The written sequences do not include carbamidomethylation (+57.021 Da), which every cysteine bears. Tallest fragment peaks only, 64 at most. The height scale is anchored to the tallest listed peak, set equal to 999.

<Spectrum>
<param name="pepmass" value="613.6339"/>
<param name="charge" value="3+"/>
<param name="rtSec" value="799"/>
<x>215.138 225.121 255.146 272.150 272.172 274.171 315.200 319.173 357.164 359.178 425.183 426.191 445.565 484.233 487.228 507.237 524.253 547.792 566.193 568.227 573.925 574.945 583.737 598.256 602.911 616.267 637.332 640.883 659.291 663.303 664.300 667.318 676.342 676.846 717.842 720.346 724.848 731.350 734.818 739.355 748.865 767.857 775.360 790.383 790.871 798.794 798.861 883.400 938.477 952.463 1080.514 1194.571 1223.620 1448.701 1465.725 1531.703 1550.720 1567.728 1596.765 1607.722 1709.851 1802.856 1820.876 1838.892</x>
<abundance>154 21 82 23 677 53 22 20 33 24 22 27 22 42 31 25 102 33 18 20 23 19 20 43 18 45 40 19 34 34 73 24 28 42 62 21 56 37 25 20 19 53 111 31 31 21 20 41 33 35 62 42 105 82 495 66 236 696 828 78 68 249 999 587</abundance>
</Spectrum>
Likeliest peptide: ELMNQERPGFLHDPR
How sure: 99%
Modified residues: none; Formula: C79H123N25O24S; Calculated mass: 1837.8894 Da; Error: -5.1 ppm; Bond coverage: 10 of 14; Organism: Akkermansia muciniphila; Order not fixed by the main ion series: P8-F10, H12-D13, P14-R15
Assignments:
215.138	a2
225.121	b2-H2O
255.146	y2-NH3
272.172	y2
319.173	y5++
487.228	internal-LMNQ
507.237	y4-NH3
524.253	y4
547.792	y9++
598.256	b5-H2O
616.267	b5
637.332	y5
667.318	internal-PGFLHD
676.342	y11++
676.846	y11++ isotope
717.842	b12-H2O++
724.848	y12-NH3++
775.360	b13-H2O++
790.383	y13-NH3++
883.400	b7-H2O
938.477	y8
1223.620	y10
1448.701	y12-NH3
1465.725	y12
1550.720	b13-NH3
1567.728	b13
1596.765	y13
1709.851	y14
1838.892	precursor

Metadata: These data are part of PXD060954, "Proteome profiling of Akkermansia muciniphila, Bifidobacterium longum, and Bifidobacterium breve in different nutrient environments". The sample was prepared from Akkermansia muciniphila ATCC BAA-835. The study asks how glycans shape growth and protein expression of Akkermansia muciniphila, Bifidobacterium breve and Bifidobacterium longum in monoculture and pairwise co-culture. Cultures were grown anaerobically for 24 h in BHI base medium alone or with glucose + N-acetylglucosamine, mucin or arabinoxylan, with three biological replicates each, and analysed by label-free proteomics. Sample details: strain: ATCC BAA-835; treatment: monoculture; medium: BHI base medium; material: cell pellet; time: 24 h. Enzyme: trypsin. The peptides were measured on timsTOF Pro.